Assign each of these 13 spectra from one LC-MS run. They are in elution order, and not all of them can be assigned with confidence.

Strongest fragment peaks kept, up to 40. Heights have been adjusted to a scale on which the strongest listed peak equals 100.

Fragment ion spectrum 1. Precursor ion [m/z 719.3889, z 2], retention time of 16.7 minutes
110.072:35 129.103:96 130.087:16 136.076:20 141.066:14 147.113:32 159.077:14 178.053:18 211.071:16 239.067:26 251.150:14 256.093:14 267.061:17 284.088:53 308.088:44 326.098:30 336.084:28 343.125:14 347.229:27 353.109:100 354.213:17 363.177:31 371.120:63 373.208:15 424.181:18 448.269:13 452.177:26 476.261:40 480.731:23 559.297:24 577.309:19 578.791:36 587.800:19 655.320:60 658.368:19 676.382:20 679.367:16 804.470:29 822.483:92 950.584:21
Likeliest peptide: ED[+57.0215]SVKPGAHLTVK, doubtful, 20%; or E[+57.0215]DSVKPGAHLTVK, doubtful, 15%; or [+57.0215]-EDSVKPGAHLTVK, doubtful, 5%
Positional isomers that this scan does not fully resolve.
Peaks accounted for for the first candidate: 129.103 y1-H2O, 822.483 y8, 371.120 b3-H2O, 284.088 b2-H2O, 476.261 int(PGAHL), 110.072 imm H, 147.113 y1, 363.177 int(PGAH), 804.470 y8-H2O, 347.229 y3, 480.731 b9-H2O²⁺, 950.584 y9, 587.800 b11-H2O²⁺, 577.309 int(PGAHLT), 354.213 y7-H2O²⁺, 130.087 y1-NH3

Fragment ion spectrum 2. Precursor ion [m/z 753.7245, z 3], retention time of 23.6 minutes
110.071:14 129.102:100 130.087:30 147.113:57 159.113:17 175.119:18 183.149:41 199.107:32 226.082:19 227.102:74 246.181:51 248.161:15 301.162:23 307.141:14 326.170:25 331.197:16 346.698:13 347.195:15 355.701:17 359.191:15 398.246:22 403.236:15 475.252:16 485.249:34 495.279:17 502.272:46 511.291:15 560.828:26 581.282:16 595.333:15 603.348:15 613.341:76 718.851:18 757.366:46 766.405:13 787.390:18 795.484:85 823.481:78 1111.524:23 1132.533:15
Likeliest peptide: [+57.0215]-RSPSKPLPEVTDEYKNDVK, leaning, 75%
Peaks accounted for: 129.102 y1-H2O, 795.484 a7, 823.481 b7, 613.341 b5, 227.102 int(PE), 147.113 y1, 246.181 y2, 485.249 b4, 199.107 int(PE-CO), 130.087 y1-NH3, 326.170 int(PEV), 1111.524 y9, 301.162 b2, 718.851 y12²⁺, 355.701 b6²⁺, 475.252 y4, 595.333 b5-H2O, 403.236 b7-H2O²⁺, 603.348 y5, 766.405 y6, 346.698 b6-H2O²⁺

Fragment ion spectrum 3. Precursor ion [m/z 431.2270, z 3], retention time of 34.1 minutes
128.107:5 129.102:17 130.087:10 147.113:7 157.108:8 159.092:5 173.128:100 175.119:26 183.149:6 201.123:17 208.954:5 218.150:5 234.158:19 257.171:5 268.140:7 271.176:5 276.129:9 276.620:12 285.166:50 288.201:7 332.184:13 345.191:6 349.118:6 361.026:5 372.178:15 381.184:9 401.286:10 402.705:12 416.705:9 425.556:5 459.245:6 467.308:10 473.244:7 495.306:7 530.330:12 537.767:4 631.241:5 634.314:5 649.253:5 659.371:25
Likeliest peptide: RQPILDAIEAK, carrying a calcium ion in place of two protons (+37.947 Da) at an undetermined site, fairly confident, 90%
Peaks accounted for: 285.166 b2, 129.102 y1-H2O, 201.123 y2-NH3, 372.178 b6-H2O²⁺, 130.087 y1-NH3, 467.308 a4, 381.184 b6²⁺, 416.705 b7²⁺, 147.113 y1, 495.306 b4, 268.140 b2-NH3, 473.244 b8²⁺, 425.556 precursor-NH3³⁺, 218.150 y2, 257.171 a2, 537.767 b9²⁺

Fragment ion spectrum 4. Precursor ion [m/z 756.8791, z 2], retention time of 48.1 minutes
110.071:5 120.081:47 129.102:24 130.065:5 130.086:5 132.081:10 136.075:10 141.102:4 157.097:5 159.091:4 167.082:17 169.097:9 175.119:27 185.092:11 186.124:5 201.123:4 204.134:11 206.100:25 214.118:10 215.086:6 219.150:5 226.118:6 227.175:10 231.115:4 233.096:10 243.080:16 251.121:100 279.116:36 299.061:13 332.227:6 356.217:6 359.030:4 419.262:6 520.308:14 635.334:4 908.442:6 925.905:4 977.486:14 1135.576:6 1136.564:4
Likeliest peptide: MFVGGLSWDTSK[+57.0215]K, leaning, 70%; or MFVGGLSWDTSKK[+57.0215], doubtful, 5%
Positional isomers that this scan does not fully resolve.
Peaks accounted for for the first candidate: 251.121 a2, 120.081 imm F, 279.116 b2, 129.102 y1-H2O, 520.308 y4, 214.118 int(VGG), 419.262 y3, 332.227 y2, 908.442 y7, 1135.576 y10, 130.086 y1-NH3, 157.097 int(VG), 201.123 int(LS), 635.334 y5, 159.091 imm W

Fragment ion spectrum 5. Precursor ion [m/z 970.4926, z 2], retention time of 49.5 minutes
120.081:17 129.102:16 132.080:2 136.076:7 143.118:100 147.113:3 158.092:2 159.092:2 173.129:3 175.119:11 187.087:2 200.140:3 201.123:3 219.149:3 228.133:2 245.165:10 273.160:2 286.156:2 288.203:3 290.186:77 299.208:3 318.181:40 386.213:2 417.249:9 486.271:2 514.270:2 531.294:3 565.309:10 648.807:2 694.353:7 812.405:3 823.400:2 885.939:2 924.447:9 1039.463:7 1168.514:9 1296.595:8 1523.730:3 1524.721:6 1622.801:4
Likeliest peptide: [+57.0215]-IFVGGIKEDTEEYNLR, leaning, 75%
Peaks accounted for: 143.118 a1, 290.186 a2, 318.181 b2, 120.081 imm F, 175.119 y1, 565.309 y4, 1168.514 y9, 924.447 y7, 417.249 b3, 1296.595 y10, 136.076 imm Y, 694.353 y5, 1039.463 y8, 1622.801 y14, 200.140 int(NL-CO), 1523.730 y13, 531.294 b5, 299.208 int(GIK), 288.203 y2, 158.092 y1-NH3, 648.807 y10²⁺, 228.133 int(NL), 823.400 y6

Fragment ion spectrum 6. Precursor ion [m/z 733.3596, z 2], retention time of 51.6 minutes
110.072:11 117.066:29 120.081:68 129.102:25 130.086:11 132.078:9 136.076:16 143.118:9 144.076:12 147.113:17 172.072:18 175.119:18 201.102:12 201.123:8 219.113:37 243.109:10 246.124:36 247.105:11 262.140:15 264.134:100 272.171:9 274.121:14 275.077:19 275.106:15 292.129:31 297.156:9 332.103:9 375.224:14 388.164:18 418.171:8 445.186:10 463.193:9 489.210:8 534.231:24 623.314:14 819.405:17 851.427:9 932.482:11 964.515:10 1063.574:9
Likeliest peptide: [+57.0215]-SFGNALGNC[+57.0215]ILDK, leaning, 70%
Peaks accounted for: 264.134 a2, 120.081 imm F, 292.129 b2, 117.066 a1, 129.102 y1-H2O, 534.231 b5, 388.164 int(NC[+57.0215]I), 172.072 int(GN), 147.113 y1, 819.405 y7, 262.140 y2, 375.224 y3, 274.121 b2-H2O, 144.076 int(GN-CO), 932.482 y8, 130.086 y1-NH3, 243.109 int(GNA), 445.186 b4-H2O, 463.193 b4, 332.103 int(GNC[+57.0215])

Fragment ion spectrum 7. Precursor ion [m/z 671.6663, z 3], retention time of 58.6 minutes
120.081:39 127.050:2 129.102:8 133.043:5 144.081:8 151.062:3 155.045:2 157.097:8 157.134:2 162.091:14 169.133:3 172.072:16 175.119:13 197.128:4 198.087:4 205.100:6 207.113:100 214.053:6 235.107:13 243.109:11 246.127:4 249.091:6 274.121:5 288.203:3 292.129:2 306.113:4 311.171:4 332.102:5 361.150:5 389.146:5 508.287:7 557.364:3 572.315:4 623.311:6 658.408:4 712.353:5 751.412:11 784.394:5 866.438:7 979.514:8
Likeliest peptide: SFGNALGNC[+57.0215]ILDKD[+57.0215]YLR, tentative, 45%
Peaks accounted for: 207.113 a2, 120.081 imm F, 172.072 int(GN), 175.119 y1, 235.107 b2, 243.109 int(GNA), 751.412 y5, 979.514 y7, 866.438 y6, 623.311 y4, 712.353 y11²⁺, 389.146 b4-NH3, 133.043 imm C(cam), 332.102 int(GNC[+57.0215]), 274.121 b3-H2O, 288.203 y2, 292.129 b3

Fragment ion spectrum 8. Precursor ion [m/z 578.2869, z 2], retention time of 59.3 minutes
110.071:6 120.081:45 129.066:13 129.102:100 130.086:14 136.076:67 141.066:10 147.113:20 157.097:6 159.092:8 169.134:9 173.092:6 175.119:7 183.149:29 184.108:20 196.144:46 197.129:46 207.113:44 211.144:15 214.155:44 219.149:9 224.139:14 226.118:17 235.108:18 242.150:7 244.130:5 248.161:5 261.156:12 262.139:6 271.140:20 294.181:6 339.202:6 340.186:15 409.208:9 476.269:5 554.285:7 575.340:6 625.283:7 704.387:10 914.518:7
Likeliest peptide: [+57.0215]-VNLFTDFDK, leaning, 75%
Peaks accounted for: 129.102 a1, 120.081 imm F, 271.140 b2, 147.113 y1, 130.086 y1-NH3, 409.208 y3, 625.283 y5, 262.139 y2, 157.097 b1, 244.130 y2-H2O

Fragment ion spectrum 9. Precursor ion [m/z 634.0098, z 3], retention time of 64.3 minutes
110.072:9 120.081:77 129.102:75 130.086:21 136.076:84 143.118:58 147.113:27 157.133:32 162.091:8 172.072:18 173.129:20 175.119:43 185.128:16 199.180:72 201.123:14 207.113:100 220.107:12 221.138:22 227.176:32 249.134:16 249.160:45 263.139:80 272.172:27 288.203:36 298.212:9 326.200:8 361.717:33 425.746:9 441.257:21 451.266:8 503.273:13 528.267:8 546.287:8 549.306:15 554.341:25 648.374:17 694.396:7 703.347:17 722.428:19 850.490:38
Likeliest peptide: [+57.0215]-LNRLPAAGVGDMVMATVK, tentative, 40%
Peaks accounted for: 129.102 y1-H2O, 143.118 a1, 850.490 b8, 361.717 b6²⁺, 147.113 y1, 554.341 b4, 130.086 y1-NH3, 441.257 b3, 722.428 b6, 648.374 y6, 549.306 y5, 201.123 y4-NH3²⁺, 425.746 b8²⁺, 326.200 b5²⁺

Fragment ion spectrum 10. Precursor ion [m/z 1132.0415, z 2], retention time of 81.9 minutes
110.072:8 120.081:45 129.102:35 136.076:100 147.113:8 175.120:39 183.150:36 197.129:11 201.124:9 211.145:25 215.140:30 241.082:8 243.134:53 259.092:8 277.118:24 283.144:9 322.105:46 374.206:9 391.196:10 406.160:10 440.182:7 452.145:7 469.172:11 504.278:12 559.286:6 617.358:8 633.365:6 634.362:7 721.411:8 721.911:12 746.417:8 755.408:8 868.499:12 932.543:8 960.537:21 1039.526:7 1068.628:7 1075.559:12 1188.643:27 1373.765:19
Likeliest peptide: [+43.0058]-DYFEEYGKIDTIEIITDR, leaning, 80%
Peaks accounted for: 136.076 imm Y, 243.134 int(IE), 322.105 b2, 120.081 imm F, 175.120 y1, 215.140 int(TI), 1188.643 y10, 277.118 int(FE), 960.537 y8, 1373.765 y12, 504.278 y4, 1075.559 y9, 469.172 b3, 197.129 int(TI-H2O), 391.196 y3, 406.160 int(FEE), 241.082 int(EE-H2O), 746.417 y6, 259.092 int(EE), 617.358 y5, 440.182 int(YFE)

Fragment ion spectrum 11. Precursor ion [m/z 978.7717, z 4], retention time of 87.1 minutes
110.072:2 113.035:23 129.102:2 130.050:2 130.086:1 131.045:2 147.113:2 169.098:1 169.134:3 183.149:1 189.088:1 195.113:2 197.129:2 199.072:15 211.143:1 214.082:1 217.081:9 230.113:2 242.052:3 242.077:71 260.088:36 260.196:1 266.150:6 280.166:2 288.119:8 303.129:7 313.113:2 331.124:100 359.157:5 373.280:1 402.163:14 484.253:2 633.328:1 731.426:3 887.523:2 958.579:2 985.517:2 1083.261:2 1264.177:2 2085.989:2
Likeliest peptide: [+43.0058]-SEAAPPAPPVTHSTPVTVSEPLLEKDFLAGVTQELIK, tentative, 40%
Peaks accounted for: 331.124 b3, 242.077 b2-H2O, 260.088 b2, 199.072 int(SE-H2O), 402.163 b4, 217.081 int(SE), 303.129 a3, 266.150 int(APP), 359.157 int(TQE), 169.134 int(PV-CO), 731.426 y6, 887.523 y8, 195.113 int(PP), 197.129 int(PV), 147.113 y1, 313.113 b3-H2O, 230.113 int(TQ), 129.102 y1-H2O, 131.045 b1, 110.072 imm H, 985.517 b28³⁺, 183.149 int(PL-CO), 189.088 int(ST), 260.196 y2, 373.280 y3, 169.098 int(AP), 130.086 y1-NH3, 211.143 int(PL)

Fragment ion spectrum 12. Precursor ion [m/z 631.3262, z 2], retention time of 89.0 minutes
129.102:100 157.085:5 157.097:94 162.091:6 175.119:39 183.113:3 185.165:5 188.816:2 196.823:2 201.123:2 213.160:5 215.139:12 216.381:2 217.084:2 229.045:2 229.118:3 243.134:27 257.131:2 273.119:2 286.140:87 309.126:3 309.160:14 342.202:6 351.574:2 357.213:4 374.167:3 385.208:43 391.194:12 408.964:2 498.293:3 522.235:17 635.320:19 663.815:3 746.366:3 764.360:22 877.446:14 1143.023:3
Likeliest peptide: [+43.0058]-IEVIEIMTDR, fairly confident, 90%
Formula: C53H92N14O19S | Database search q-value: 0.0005
Peaks accounted for: 129.102 a1, 157.097 b1, 286.140 b2, 385.208 b3, 175.119 y1, 243.134 int(IE), 764.360 y6, 635.320 y5, 522.235 y4, 309.160 y5-H2O²⁺, 877.446 y7, 215.139 int(IE-CO), 391.194 y3, 342.202 int(EVI), 213.160 int(VI), 185.165 int(VI-CO), 357.213 a3, 229.118 int(EV), 498.293 b4, 374.167 y3-NH3, 273.119 y2-NH3, 201.123 int(EV-CO), 217.084 int(TD)

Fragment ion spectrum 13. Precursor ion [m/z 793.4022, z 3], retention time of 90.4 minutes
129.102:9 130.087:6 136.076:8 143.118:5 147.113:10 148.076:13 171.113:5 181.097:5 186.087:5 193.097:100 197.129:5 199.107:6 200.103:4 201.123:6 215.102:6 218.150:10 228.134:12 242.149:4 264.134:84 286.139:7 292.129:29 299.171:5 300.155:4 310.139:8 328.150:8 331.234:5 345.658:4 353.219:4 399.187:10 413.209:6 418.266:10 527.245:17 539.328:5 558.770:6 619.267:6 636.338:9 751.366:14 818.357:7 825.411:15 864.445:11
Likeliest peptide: [+57.0215]-YAPTEAQLNAVDALIDSMSLAK, doubtful, 35%
Peaks accounted for: 193.097 a1, 264.134 a2, 292.129 b2, 527.245 int(PTEAQ), 751.366 y7, 228.134 int(LN), 864.445 y8, 147.113 y1, 399.187 int(APTE), 418.266 y4, 218.150 y2, 636.338 y6, 129.102 y1-H2O, 328.150 int(PTE), 310.139 int(PTE-H2O), 136.076 imm Y, 286.139 int(AVD), 130.087 y1-NH3, 201.123 y2-NH3, 215.102 int(VD), 199.107 int(PT), 619.267 b5, 171.113 int(AV), 143.118 int(AV-CO), 331.234 y3, 181.097 int(PT-H2O), 299.171 int(LNA), 186.087 int(NA), 242.149 int(QL), 300.155 int(DAL), 200.103 int(AQ)

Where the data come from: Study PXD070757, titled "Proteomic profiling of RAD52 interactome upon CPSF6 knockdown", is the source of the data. The sample comes from Homo sapiens. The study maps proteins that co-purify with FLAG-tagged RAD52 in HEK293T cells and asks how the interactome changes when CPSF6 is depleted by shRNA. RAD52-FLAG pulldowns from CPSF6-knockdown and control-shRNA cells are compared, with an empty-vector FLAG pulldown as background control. Sample details: strain: HEK293T; material: cells; genotype: control shRNA; treatment: RAD52-FLAG bait; extract: anti-FLAG immunoprecipitation. Protease used: trypsin. Note that the data were acquired on Q Exactive with HCD fragmentation.